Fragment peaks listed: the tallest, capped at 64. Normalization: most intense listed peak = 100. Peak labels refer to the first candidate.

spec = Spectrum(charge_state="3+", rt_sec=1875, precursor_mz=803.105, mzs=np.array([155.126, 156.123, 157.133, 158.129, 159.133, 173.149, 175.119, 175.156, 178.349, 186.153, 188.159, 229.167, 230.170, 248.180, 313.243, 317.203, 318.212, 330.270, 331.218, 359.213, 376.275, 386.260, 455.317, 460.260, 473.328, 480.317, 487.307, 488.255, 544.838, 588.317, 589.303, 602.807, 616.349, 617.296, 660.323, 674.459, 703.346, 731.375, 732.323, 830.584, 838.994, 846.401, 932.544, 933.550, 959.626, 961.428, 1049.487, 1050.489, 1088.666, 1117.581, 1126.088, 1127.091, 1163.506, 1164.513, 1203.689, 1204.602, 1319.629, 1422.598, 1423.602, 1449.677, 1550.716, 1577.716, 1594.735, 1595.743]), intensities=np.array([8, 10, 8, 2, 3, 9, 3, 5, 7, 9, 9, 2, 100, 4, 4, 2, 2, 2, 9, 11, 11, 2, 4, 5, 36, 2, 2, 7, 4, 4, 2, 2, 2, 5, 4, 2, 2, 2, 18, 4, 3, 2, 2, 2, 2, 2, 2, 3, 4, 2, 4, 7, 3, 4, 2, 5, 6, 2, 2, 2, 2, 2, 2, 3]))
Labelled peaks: 376.28 y1, 473.33 y2, 830.58 y3, 959.63 y4, 480.32 y4^2, 1088.67 y5, 544.84 y5^2, 1203.69 y6, 359.21 b1, 488.26 b2, 617.30 b3, 732.32 b4, 1204.60 b6, 602.81 b6^2, 1319.63 b7, 660.32 b7^2, 1577.72 b9, 455.32 y2-H2O, 331.22 a1, 460.26 a2, 589.30 a3, 588.32 int DK(tmt)D, 616.35 int EEK(tmt), 703.35 int DK(tmt)DD, 731.38 int EEDK(tmt), 230.17 tag ion
Potential peptides:
#1 (tmt)-EEEDK(tmt)DDEEK(tmt)PK(tmt) (confidence 99%)
Modifications: a TMT 6/10/11-plex tag on the N-terminus, a TMT 6/10/11-plex tag on K5, a TMT 6/10/11-plex tag on K10 and a TMT 6/10/11-plex tag on K12 | Elemental formula: C92[13C]16H175N19[15N]4O37 | Calculated mass: 2406.2937 Da | Intensity explained: 63% | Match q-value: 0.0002 | Precursor neutral mass: 2406.293 Da | Order not shown by the fragments: K5-D6

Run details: Organisms in this study: Homo sapiens and Mus musculus. The sample: material: patient-derived xenograft tumor; clinical group: ER-positive breast cancer; fraction: 05. The digesting enzyme was trypsin. The spectra come from LTQ Orbitrap, and fragmentation was by HCD.